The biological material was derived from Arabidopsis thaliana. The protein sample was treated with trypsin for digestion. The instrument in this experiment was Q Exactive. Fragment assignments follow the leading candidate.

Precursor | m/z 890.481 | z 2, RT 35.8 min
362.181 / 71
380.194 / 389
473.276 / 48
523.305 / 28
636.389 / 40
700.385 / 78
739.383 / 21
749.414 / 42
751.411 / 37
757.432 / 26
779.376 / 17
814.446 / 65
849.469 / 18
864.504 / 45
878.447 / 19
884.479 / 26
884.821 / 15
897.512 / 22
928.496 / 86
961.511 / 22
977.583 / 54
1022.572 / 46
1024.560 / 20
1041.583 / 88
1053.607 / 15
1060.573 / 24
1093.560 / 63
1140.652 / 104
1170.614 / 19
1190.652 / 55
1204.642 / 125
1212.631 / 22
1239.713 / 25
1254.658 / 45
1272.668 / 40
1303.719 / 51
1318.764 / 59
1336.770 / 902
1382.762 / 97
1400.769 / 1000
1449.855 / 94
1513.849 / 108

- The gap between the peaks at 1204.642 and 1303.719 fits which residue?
  The match is valine (V): gap 99.077, residue mass 99.068.

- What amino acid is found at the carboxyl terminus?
  Lysine, K.

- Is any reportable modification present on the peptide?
  Yes, modified as follows: oxidation on M11.

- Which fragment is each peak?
  1400.769 y12 | 1336.770 y12-CH4SO | 380.194 b3 | 1204.642 y10 | 1513.849 y13 | 1140.652 y10-CH4SO | 1382.762 y12-H2O | 1449.855 y13-CH4SO | 1041.583 y9 | 928.496 y8 | 700.385 y6 | 362.181 b3-H2O | 977.583 y9-CH4SO | 1303.719 y11 | 473.276 internal LPVY | 864.504 y8-CH4SO | 636.389 y6-CH4SO | 751.411 y7-CH4SO | 523.305 y5-CH4SO | 757.432 y13^2+ | 1239.713 y11-CH4SO | 739.383 b6 | 1024.560 y9-NH3

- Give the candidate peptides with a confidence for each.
  EHLPVYIIDLM(+15.99)VGHK
Assignment confidence: 99%
Close rivals: -

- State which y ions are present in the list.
  y6, y8, y9, y10, y11, y12 and y13.

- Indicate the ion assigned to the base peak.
  That's y12 at m/z 1400.769, in other words the last 12 residues (PVYIIDLMVGHK), charge 1+.

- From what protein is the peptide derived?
  Small ribosomal subunit protein uS19c (rps19, P56808), residues 56 to 70.

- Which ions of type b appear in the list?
  b3 and b6.